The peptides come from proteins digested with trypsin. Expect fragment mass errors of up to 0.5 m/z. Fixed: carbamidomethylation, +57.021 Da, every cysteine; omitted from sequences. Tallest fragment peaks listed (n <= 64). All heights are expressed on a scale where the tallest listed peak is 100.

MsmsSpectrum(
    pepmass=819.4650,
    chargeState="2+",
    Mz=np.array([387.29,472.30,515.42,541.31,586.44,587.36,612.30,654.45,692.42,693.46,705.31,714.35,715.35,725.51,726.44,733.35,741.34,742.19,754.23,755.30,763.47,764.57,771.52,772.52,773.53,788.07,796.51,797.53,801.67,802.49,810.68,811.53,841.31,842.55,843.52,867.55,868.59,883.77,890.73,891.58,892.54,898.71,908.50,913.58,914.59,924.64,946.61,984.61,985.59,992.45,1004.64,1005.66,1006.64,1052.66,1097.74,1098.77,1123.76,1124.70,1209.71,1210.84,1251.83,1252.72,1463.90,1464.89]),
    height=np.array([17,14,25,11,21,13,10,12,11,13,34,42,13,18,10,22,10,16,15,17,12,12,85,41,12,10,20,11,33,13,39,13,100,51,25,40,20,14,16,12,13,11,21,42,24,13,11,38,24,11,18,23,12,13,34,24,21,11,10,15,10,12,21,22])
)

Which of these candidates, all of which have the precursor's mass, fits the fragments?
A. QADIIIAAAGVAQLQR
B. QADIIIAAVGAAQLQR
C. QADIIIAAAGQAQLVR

Choice C, QADIIIAAAGQAQLVR. Matched b and y ion counts: 15 for A, 11 for B and 21 for C.

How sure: near certain
Labelled peaks: [(387.29, "y3"), (515.42, "y4"), (586.44, "y5"), (714.35, "y6"), (771.52, "y7"), (842.55, "y8"), (913.58, "y9"), (984.61, "y10"), (1097.74, "y11"), (1210.84, "y12"), (541.31, "b5"), (654.45, "b6"), (725.51, "b7"), (796.51, "b8"), (867.55, "b9"), (924.64, "b10"), (1052.66, "b11"), (1123.76, "b12"), (1251.83, "b13"), (1463.90, "b15"), (810.68, "parent-H2O^2+"), (715.35, "y6 M+1"), (726.44, "b7 M+1"), (772.52, "y7 M+1"), (797.53, "b8 M+1"), (843.52, "y8 M+1"), (868.59, "b9 M+1"), (914.59, "y9 M+1"), (985.59, "y10 M+1"), (1098.77, "y11 M+1"), (1124.70, "b12 M+1"), (1464.89, "b15 M+1")]